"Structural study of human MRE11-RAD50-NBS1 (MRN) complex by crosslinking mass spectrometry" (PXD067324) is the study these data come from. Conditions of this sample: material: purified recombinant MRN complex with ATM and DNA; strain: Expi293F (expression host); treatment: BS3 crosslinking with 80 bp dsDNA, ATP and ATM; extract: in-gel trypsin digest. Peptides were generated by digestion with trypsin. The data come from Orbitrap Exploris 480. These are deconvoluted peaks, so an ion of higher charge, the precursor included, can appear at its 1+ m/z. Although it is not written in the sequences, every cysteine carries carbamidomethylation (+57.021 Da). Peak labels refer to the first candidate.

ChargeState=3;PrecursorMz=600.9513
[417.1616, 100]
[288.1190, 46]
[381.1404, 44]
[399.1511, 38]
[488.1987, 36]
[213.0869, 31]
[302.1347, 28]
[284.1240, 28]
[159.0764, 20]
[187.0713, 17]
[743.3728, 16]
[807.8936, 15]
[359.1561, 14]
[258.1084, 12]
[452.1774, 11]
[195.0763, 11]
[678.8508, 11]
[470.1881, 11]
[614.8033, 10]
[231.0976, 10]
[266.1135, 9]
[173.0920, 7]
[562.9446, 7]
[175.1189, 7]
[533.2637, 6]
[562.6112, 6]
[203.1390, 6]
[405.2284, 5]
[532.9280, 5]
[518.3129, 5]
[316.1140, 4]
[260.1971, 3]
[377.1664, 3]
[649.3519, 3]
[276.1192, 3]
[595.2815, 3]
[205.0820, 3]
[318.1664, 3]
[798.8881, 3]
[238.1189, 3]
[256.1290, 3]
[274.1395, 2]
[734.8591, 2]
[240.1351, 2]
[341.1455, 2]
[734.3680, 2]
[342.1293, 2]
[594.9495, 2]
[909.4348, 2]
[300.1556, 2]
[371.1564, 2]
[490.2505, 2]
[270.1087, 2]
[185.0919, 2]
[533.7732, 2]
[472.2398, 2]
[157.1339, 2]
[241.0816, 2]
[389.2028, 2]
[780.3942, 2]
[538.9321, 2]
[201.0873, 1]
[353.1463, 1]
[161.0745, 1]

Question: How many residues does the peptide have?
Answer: 14 residues in total.

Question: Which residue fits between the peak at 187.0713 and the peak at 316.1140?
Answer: The distance between the peaks is 129.0427, which fits the residue mass of glutamate (E), 129.0426.

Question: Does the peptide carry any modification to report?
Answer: Negative.

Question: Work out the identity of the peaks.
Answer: 175.12 y1; 405.23 y3; 518.31 y4; 649.35 y5; 780.39 y6; 909.43 y7; 614.80 y9^2; 678.85 y10^2; 743.37 y11^2; 807.89 y12^2; 538.93 y12^3; 562.61 y13^3; 187.07 b2; 316.11 b3; 734.37 y11-H2O^2; 734.86 y11-NH3^2; 798.89 y12-H2O^2; 159.08 a2; 288.12 a3; 594.95 precursor-H2O^3; 595.28 precursor-NH3^3; 562.94 y13^3 iso1

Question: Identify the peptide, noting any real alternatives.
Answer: DAEEKYREMMIVMR
Confidence in the match: 99%